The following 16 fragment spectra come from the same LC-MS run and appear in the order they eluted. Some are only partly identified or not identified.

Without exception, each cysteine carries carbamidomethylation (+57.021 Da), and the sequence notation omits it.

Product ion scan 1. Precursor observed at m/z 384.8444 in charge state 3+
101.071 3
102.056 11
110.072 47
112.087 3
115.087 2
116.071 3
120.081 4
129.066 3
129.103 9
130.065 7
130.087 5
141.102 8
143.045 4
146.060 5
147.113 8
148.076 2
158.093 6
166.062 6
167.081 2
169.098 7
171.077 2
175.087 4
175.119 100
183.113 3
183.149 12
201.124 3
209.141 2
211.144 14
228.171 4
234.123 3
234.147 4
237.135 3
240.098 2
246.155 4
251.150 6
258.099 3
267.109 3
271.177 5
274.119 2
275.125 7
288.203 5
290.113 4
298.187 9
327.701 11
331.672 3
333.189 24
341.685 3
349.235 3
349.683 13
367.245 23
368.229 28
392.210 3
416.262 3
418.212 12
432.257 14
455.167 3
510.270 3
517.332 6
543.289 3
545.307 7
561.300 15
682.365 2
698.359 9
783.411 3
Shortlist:
#1 DW(+15.99)HHEVSAR [70%]
Fragment matches:
102.056 → imm(E)
110.072 → imm(H)
112.087 → imm(R-NH3)
158.093 → y1-NH3
175.119 → y1
246.155 → y2
267.109 → internal HE
275.125 → internal HH
290.113 → a2
333.189 → y3
349.683 → y6^2
418.212 → y7^2
432.257 → y4
455.167 → b3
543.289 → y5-H2O
561.300 → y5
698.359 → y6

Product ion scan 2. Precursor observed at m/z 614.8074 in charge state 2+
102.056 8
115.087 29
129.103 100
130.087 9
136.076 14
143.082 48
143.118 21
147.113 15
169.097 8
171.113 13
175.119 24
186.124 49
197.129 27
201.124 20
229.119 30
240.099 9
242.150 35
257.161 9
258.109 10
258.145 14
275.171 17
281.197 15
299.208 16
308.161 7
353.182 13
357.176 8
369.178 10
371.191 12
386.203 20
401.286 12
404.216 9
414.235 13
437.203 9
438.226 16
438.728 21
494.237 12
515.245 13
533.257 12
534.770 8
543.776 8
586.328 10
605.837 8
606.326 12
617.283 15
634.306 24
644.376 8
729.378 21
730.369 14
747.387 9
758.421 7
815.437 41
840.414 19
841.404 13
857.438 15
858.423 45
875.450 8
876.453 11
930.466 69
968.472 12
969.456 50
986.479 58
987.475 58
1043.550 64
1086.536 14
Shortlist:
#1 AAVEQ(-17.03)LTEEQK [75%]
Fragment matches:
102.056 → imm(E)
115.087 → a2
129.103 → y1-H2O
130.087 → y1-NH3
143.082 → b2
143.118 → internal AV-CO
147.113 → y1
171.113 → internal AV
201.124 → internal VE-CO
229.119 → internal VE
240.099 → internal EQ-H2O
242.150 → b3
257.161 → y2-H2O
258.109 → internal EQ
258.145 → y2-NH3
275.171 → y2
353.182 → b4-H2O
371.191 → b4
386.203 → y3-H2O
404.216 → y3
494.237 → y8^2
515.245 → y4-H2O
533.257 → y4
534.770 → y9-H2O^2
543.776 → y9^2
617.283 → y5-NH3
634.306 → y5
729.378 → y6-H2O
730.369 → y6-NH3
747.387 → y6
840.414 → y7-H2O
841.404 → y7-NH3
858.423 → y7
969.456 → y8-H2O
987.475 → y8
1086.536 → y9

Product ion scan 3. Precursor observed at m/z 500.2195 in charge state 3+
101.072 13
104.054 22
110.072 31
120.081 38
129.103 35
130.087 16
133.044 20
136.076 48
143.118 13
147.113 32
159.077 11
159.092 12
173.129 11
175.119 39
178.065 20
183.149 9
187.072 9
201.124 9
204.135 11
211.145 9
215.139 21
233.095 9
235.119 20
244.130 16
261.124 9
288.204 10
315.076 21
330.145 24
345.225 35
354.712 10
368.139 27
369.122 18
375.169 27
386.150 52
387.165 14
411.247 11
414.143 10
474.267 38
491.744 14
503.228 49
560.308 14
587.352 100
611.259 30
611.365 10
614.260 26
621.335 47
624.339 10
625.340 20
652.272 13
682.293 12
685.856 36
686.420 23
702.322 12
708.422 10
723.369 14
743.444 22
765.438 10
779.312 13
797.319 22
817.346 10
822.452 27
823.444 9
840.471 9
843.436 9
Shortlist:
#1 HPGDFGADAQGAMN(-17.03)K [75%]
Fragment matches:
101.072 → imm(Q)
104.054 → imm(M)
110.072 → imm(H)
120.081 → imm(F)
129.103 → y1-H2O
130.087 → y1-NH3
147.113 → y1
235.119 → b2
244.130 → y2
375.169 → y3
503.228 → y5
611.259 → b6
614.260 → y6-NH3
682.293 → b7
702.322 → y7
779.312 → b8-H2O
797.319 → b8
817.346 → y8

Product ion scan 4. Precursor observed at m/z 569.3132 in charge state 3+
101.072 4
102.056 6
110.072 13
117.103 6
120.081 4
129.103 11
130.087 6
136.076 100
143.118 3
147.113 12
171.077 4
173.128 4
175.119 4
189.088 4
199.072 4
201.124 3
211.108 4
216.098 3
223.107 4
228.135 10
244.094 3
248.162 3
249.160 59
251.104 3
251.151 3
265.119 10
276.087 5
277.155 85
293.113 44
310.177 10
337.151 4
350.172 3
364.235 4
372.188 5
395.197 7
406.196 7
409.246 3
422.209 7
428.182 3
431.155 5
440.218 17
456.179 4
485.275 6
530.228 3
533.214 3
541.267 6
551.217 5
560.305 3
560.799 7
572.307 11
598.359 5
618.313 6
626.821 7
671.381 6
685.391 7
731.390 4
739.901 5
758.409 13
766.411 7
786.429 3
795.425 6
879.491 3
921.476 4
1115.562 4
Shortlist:
#1 VQLLHSQNTSLIN(-17.03)QK [45%]
#2 VQLLHSQNTSLINQ(-17.03)K [25%]
Same sequence; the site is what is uncertain.
Fragment matches for the first candidate:
101.072 → imm(Q)
110.072 → imm(H)
129.103 → y1-H2O
130.087 → y1-NH3
147.113 → y1
211.108 → b2-NH3
228.135 → b2
372.188 → y3
485.275 → y4
598.359 → y5
618.313 → y11-NH3^2
626.821 → y11^2
685.391 → y6
731.390 → y13-NH3^2
739.901 → y13^2
786.429 → y7
795.425 → y14-NH3^2
1115.562 → y10

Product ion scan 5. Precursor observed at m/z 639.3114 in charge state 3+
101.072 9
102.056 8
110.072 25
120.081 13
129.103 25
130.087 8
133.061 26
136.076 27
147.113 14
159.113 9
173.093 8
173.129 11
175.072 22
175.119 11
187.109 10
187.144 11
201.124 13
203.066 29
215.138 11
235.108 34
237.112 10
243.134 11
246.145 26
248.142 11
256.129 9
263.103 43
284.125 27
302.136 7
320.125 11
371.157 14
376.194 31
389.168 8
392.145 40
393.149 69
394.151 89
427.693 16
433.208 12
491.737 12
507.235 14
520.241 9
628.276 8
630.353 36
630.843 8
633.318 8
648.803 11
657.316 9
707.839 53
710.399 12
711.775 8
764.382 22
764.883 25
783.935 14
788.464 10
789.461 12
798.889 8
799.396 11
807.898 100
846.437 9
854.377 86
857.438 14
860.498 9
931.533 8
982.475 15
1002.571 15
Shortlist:
#1 DSVSLTW(+31.99)LKPEHDGGSR [90%]
Precursor mass error: +2.7 ppm
Taxon: Homo sapiens
Fragment matches:
102.056 → imm(E)
110.072 → imm(H)
159.113 → internal SV-CO
173.129 → internal SL-CO
175.072 → a2
175.119 → y1
187.109 → internal SV
187.144 → internal LT-CO
201.124 → internal SL
203.066 → b2
215.138 → internal LT
237.112 → y5-H2O^2
284.125 → b3-H2O
302.136 → b3
320.125 → internal TW(+31.99)
371.157 → b4-H2O
376.194 → y4
389.168 → b4
427.693 → y8^2
433.208 → internal LTW(+31.99)
491.737 → y9^2
520.241 → internal SLTW(+31.99)
628.276 → y6
648.803 → y11-NH3^2
657.316 → y11^2
707.839 → y12^2
764.382 → y13^2
764.883 → y13^2 M+1
798.889 → y14-H2O^2
799.396 → y14-NH3^2
807.898 → y14^2
854.377 → y8
857.438 → y15^2
982.475 → y9

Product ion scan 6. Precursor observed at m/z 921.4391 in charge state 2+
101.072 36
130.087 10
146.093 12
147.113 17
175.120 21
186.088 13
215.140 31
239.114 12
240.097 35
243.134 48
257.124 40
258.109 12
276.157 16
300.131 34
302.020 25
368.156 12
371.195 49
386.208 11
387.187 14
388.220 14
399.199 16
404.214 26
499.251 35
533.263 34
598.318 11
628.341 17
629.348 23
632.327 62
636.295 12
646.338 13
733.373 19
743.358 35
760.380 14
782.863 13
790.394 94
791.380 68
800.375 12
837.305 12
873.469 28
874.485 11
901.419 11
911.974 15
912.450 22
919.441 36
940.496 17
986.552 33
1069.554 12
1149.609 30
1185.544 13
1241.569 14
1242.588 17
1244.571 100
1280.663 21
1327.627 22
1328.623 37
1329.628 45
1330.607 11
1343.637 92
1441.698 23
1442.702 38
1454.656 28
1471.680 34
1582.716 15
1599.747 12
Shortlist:
#1 LEQQVD(-18.01)DLEGSLEQEK [45%]
#2 LEQQVDD(-18.01)LEGSLEQEK [45%]
Same sequence; the site is what is uncertain.
Fragment matches for the first candidate:
101.072 → imm(Q)
130.087 → y1-NH3
147.113 → y1
215.140 → a2
240.097 → internal EQ-H2O
243.134 → b2
257.124 → internal QQ
258.109 → internal EQ
276.157 → y2
371.195 → b3
386.208 → y3-H2O
387.187 → y3-NH3
404.214 → y3
499.251 → b4
533.263 → y4
598.318 → b5
628.341 → y5-H2O
646.338 → y5
733.373 → y6
790.394 → y7
791.380 → y14-H2O^2
800.375 → y14^2
901.419 → y8-H2O
912.450 → prec-H2O^2
919.441 → y8
1244.571 → y11
1343.637 → y12
1454.656 → y13-NH3
1471.680 → y13
1582.716 → y14-NH3
1599.747 → y14

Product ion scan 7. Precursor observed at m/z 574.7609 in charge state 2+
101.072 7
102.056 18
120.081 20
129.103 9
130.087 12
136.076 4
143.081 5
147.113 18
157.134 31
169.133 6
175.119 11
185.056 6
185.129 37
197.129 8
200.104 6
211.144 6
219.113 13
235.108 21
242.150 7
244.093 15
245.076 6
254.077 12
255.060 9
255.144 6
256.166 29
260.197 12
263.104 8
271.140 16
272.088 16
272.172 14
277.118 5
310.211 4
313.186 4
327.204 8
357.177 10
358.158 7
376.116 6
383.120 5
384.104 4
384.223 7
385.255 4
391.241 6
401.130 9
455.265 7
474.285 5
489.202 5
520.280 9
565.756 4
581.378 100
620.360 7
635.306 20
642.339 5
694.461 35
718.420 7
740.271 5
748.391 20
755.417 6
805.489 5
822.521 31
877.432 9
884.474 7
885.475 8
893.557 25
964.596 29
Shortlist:
#1 (+27.99)-NEEIDEMIK [55%]
Fragment matches:
102.056 → imm(E)
129.103 → y1-H2O
130.087 → y1-NH3
147.113 → y1
244.093 → a2
254.077 → b2-H2O
255.060 → b2-NH3
260.197 → y2
272.088 → b2
358.158 → internal EID
376.116 → internal DEM
383.120 → b3-H2O
384.104 → b3-NH3
391.241 → y3
401.130 → b3
489.202 → internal IDEM
520.280 → y4
565.756 → prec-H2O^2
635.306 → y5
740.271 → b6-H2O
748.391 → y6
877.432 → y7

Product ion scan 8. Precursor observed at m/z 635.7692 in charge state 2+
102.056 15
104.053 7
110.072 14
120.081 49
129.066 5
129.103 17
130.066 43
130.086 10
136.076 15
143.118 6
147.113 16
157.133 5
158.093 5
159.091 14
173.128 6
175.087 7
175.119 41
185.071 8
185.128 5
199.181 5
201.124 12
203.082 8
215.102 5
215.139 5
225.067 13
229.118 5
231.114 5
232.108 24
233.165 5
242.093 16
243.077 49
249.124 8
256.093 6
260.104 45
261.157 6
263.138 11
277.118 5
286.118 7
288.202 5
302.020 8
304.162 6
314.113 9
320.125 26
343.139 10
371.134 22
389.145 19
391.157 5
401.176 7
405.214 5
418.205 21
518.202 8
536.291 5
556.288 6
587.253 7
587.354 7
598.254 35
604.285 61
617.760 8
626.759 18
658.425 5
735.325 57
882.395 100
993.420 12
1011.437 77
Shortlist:
#1 GW(+15.99)EFMWNER [75%]
Fragment matches:
102.056 → imm(E)
104.053 → imm(M)
120.081 → imm(F)
158.093 → y1-NH3
159.091 → imm(W)
175.119 → y1
232.108 → a2
242.093 → b2-H2O
249.124 → internal EF-CO
260.104 → b2
277.118 → internal EF
304.162 → y2
371.134 → b3-H2O
389.145 → b3
401.176 → y3-NH3
418.205 → y3
518.202 → b4-H2O
587.253 → y4-NH3
598.254 → y8-H2O^2
604.285 → y4
626.759 → prec-H2O^2
735.325 → y5
882.395 → y6
993.420 → y7-H2O
1011.437 → y7

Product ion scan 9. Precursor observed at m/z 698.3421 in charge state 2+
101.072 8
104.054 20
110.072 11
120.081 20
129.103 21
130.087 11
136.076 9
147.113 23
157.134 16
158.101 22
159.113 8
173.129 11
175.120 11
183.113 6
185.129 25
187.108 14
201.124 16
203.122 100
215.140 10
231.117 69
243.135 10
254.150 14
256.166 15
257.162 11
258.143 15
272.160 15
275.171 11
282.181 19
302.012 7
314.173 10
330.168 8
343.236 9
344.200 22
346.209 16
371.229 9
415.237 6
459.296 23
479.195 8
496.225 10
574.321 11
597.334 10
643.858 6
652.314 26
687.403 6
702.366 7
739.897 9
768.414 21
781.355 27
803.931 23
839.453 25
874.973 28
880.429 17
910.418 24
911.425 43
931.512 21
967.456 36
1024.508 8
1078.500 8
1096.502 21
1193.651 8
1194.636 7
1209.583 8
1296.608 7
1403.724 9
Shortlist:
#1 VSLESVEGVW(+31.99)MK [85%]
#2 VSLESVEGVWM(+31.99)K [5%]
Same sequence; the site is what is uncertain.
Precursor mass error: -4.0 ppm
Taxon: Homo sapiens
Fragment matches for the first candidate:
104.054 → imm(M)
129.103 → y1-H2O
130.087 → y1-NH3
147.113 → y1
159.113 → a2
187.108 → b2
282.181 → b3-H2O
330.168 → internal SLE
479.195 → y3-NH3
496.225 → y3
652.314 → y5
781.355 → y6
880.429 → y7
967.456 → y8
1096.502 → y9
1209.583 → y10
1296.608 → y11

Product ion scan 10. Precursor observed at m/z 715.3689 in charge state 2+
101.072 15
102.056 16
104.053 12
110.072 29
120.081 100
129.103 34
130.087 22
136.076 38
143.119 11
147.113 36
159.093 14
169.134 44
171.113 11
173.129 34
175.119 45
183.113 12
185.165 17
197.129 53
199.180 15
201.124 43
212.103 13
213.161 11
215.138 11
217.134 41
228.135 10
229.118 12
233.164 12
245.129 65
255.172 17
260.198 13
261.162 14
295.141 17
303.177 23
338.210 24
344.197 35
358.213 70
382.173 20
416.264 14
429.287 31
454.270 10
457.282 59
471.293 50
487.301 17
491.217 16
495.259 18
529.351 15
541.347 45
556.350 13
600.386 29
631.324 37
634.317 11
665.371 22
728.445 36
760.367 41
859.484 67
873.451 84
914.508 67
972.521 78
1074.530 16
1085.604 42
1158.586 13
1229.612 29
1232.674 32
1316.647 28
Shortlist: no peptide assigned

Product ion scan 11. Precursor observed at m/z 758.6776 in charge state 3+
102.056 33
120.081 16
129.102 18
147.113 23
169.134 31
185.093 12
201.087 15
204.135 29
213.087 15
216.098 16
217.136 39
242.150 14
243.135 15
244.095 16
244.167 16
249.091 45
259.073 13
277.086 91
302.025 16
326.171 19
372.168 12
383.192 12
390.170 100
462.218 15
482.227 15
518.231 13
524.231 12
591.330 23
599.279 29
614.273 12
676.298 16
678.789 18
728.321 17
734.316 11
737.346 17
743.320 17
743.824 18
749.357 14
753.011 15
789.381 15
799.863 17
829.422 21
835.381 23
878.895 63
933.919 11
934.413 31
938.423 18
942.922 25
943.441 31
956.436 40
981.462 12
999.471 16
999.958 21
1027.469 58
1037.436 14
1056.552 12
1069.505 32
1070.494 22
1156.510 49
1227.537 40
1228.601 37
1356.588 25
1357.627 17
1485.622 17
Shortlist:
#1 M(+15.99)ELQSALEEAEAS(+27.99)LEHEEGK [90%]
Precursor mass error: +4.6 ppm
Taxon: Homo sapiens
Fragment matches:
102.056 → imm(E)
129.102 → y1-H2O
147.113 → y1
201.087 → internal EA
204.135 → y2
213.087 → b2-CH4SO
216.098 → internal QS
242.150 → internal LQ
243.135 → internal EL
249.091 → a2
259.073 → b2-H2O
277.086 → b2
326.171 → b3-CH4SO
390.170 → b3
462.218 → y4
518.231 → b4
599.279 → y5
614.273 → y11^2
676.298 → b6
728.321 → y6
734.316 → y13-H2O^2
737.346 → prec-CH4SO^3
743.320 → y13^2
743.824 → y13^2 M+1
789.381 → b7
799.863 → y14^2
835.381 → y15^2
878.895 → y16^2
933.919 → y17-H2O^2
934.413 → y17-NH3^2
938.423 → y8-H2O
942.922 → y17^2
956.436 → y8
999.471 → y18^2
1027.469 → y9
1156.510 → y10
1227.537 → y11
1356.588 → y12
1485.622 → y13

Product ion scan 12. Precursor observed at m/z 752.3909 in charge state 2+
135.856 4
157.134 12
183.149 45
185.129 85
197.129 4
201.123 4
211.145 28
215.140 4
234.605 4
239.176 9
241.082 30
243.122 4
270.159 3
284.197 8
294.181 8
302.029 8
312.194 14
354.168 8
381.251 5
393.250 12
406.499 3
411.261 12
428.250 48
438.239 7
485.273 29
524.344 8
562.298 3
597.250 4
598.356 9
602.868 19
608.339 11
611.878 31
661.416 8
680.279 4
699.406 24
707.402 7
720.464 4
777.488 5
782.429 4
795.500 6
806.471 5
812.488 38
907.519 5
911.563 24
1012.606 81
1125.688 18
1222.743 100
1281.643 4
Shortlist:
#1 (+27.99)-DPLNETVVGLYQK [40%]
Fragment matches:
241.082 → b2
354.168 → b3
438.239 → y3
597.250 → b5
608.339 → y5
680.279 → b6-H2O
707.402 → y6
806.471 → y7
907.519 → y8

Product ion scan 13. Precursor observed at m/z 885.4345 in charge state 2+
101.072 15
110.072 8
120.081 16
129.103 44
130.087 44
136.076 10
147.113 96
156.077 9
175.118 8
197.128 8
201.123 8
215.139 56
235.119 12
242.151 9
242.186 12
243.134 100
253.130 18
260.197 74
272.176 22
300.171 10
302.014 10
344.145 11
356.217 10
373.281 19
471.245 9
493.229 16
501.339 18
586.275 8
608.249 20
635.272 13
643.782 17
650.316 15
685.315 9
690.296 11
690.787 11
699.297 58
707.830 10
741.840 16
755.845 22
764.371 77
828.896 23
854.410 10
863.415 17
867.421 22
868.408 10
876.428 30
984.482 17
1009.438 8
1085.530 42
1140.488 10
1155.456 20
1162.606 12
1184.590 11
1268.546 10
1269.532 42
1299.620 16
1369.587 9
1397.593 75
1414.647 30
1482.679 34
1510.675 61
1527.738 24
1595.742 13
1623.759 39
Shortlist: unassigned

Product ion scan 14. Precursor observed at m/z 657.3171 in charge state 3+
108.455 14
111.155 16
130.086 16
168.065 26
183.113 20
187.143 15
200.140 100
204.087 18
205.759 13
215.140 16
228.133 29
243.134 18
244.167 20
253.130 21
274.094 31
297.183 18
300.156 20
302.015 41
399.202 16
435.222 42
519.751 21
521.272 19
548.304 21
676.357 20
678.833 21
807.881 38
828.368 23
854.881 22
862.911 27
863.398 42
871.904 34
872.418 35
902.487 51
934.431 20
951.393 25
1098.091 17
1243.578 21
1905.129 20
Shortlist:
#1 NLQEEISDLTEQLGSSGK and a sodium ion in place of a proton (+21.982 Da), position not fixed by the fragments [40%]
Fragment matches:
130.086 → y1-NH3
187.143 → internal LT-CO
200.140 → a2
215.140 → internal LT
228.133 → b2
243.134 → internal EI
435.222 → y5
521.272 → y10^2
548.304 → y6
676.357 → y7
678.833 → y13^2
807.881 → y15^2
862.911 → y16-H2O^2
863.398 → y16-NH3^2
871.904 → y16^2
1243.578 → y12

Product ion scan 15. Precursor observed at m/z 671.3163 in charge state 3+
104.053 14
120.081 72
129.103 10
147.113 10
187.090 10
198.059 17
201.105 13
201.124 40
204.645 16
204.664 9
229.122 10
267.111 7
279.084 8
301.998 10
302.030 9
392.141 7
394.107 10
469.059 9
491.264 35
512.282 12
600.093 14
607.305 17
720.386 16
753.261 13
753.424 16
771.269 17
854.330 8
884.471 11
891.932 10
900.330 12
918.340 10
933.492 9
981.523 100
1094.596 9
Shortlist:
#1 M(+15.99)MDFETFLPMLQHIS(+27.99)K [60%]
#2 MM(+15.99)DFETFLPMLQHIS(+27.99)K [25%]
Same sequence; the site is what is uncertain.
Taxon: Homo sapiens
Fragment matches for the first candidate:
104.053 → imm(M)
120.081 → imm(F)
129.103 → y1-H2O
147.113 → y1
279.084 → b2
394.107 → b3
491.264 → y8^2
512.282 → y4
607.305 → internal PMLQH
720.386 → internal PMLQHI
753.261 → b6-H2O
753.424 → y6
771.269 → b6
884.471 → y7
900.330 → b7-H2O
918.340 → b7
981.523 → y8
1094.596 → y9

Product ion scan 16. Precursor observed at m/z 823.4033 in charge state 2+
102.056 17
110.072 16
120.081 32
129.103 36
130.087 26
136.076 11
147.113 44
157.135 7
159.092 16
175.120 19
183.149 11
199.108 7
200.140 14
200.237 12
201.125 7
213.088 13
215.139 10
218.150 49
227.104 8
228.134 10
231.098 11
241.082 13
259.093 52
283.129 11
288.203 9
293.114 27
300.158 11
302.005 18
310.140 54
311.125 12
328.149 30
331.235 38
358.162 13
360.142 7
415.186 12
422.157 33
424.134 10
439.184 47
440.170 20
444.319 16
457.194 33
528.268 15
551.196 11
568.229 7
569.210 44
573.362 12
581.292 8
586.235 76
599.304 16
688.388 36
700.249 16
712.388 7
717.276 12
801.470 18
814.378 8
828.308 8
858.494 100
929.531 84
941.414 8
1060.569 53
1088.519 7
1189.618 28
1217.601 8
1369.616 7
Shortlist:
#1 N(-17.03)LTEEM(+15.99)AGLDEIIAK [40%]
Fragment matches:
102.056 → imm(E)
129.103 → y1-H2O
130.087 → y1-NH3
147.113 → y1
200.140 → y2-H2O
201.125 → y2-NH3
218.150 → y2
331.235 → y3
358.162 → internal LDE
360.142 → internal TEE
415.186 → internal GLDE
444.319 → y4
573.362 → y5
688.388 → y6
700.249 → b6-NH3
717.276 → b6
801.470 → y7
828.308 → b8-NH3
858.494 → y8
929.531 → y9

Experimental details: Taxonomy: Homo sapiens. Experimental condition: run type: pooled QC; method: Q Exactive HF-X, label-free data-dependent acquisition, unfractionated. For digestion, trypsin was used. Fragmented by HCD.